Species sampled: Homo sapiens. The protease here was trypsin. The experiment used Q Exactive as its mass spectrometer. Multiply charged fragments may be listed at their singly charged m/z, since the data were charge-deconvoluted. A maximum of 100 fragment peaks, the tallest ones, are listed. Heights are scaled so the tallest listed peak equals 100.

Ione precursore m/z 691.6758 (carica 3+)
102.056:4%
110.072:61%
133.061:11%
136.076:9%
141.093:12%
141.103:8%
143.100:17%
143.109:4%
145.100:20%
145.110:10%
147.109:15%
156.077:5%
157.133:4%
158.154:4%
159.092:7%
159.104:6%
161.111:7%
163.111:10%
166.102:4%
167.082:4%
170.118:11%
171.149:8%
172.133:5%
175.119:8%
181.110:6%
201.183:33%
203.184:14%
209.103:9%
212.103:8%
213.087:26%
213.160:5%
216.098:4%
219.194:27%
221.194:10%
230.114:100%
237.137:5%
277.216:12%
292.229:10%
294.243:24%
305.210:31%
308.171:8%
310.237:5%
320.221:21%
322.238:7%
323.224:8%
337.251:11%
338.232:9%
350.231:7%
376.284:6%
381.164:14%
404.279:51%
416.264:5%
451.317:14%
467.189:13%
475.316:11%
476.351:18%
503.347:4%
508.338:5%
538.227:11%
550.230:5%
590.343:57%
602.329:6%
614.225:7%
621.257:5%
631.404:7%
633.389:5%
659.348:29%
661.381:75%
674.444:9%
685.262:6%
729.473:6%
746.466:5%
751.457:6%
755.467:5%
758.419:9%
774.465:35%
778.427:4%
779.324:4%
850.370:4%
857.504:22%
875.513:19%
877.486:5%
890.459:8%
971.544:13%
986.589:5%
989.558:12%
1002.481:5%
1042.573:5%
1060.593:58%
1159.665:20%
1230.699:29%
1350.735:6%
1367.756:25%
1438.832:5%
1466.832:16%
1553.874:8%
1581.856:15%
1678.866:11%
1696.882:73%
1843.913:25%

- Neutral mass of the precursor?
  Mass (neutral) 2072.006 Da, computed as (m/z − 1.00728) × 3.

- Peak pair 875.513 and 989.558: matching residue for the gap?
  The spacing of 114.045 matches asparagine (N), whose residue mass is 114.043.

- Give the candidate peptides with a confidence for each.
  (itraq8)-VADALTNAVAHVDDM(ox)PN
Posterior probability: 99%

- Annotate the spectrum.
  m/z 230.114: y2
m/z 661.381: b4
m/z 1696.882: b14
m/z 110.072: H immonium
m/z 1060.593: b8
m/z 590.343: b3
m/z 404.279: b1
m/z 774.465: b5
m/z 305.210: whole tag
m/z 1230.699: b10
m/z 213.087: y2-NH3
m/z 1367.756: b11
m/z 1843.913: b15
m/z 857.504: b6-H2O
m/z 1159.665: b9
m/z 875.513: b6
m/z 1466.832: b12
m/z 1581.856: b13
m/z 971.544: b7-H2O
m/z 467.189: int(HVDD)
m/z 989.558: b7
m/z 1678.866: b14-H2O
m/z 133.061: y1
m/z 475.316: b2
m/z 209.103: int(AH)
m/z 212.103: y2-H2O
m/z 308.171: int(VAH)
m/z 376.284: a1
m/z 1350.735: b11-NH3
m/z 633.389: a4
m/z 237.137: int(HV)
m/z 1042.573: b8-H2O
m/z 1438.832: a12
m/z 746.466: a5
m/z 216.098: int(TN)
m/z 850.370: y8-CH4SO

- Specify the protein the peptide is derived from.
  Hemoglobin subunit alpha (HBA1, P69905), residues 63 to 79.

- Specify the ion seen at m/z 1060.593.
  Identity of m/z 1060.593: b8 - the first 8 residues (VADALTNA), charge 1+.

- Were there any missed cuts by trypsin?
  No site was missed.

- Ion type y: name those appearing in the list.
  y1 and y2.